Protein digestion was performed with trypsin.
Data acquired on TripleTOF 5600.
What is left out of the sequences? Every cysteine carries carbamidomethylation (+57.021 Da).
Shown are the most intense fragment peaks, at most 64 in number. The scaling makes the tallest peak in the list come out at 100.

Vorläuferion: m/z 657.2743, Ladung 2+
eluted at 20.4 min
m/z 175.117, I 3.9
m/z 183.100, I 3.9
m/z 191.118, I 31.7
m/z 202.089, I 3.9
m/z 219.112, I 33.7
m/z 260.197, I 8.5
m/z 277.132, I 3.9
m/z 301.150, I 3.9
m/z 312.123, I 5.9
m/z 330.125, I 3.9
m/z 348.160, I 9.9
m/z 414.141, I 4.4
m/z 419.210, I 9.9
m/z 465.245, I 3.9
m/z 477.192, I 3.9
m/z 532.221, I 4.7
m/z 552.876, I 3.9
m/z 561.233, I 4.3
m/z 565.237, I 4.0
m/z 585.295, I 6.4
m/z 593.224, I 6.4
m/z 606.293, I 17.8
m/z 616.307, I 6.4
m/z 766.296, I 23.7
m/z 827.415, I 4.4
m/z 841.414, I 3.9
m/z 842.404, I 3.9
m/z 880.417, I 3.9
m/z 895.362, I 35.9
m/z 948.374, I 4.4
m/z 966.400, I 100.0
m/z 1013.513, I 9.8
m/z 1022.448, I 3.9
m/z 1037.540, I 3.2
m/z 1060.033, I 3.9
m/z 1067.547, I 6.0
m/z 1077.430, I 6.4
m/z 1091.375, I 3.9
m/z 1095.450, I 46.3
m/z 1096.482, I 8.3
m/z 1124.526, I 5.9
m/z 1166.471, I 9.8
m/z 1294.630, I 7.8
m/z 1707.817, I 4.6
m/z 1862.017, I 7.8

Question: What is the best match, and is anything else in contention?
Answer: AFEAECGCELK
Confidence in the match: 0.99

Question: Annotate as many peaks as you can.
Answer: 191.12 = a2, 219.11 = b2, 260.20 = y2, 312.12 = EAE-H2O internal, 330.13 = EAE internal, 348.16 = b3, 477.19 = FEAE internal, 606.29 = y5, 895.36 = y7, 948.37 = y8-H2O, 966.40 = y8, 1077.43 = y9-H2O, 1095.45 = y9

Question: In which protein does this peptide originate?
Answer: Thiamine-binding periplasmic protein (tbpA, A0A919HTE1), residues 43 to 53 (shared; other genes: 9).

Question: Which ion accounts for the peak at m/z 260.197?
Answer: The identity of the m/z 260.197 peak is y2: the last 2 residues (LK), charge 1+.

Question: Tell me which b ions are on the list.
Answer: b2 and b3.

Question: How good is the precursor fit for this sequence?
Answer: Calculated m/z 657.2787 implies an error of -6.6 ppm.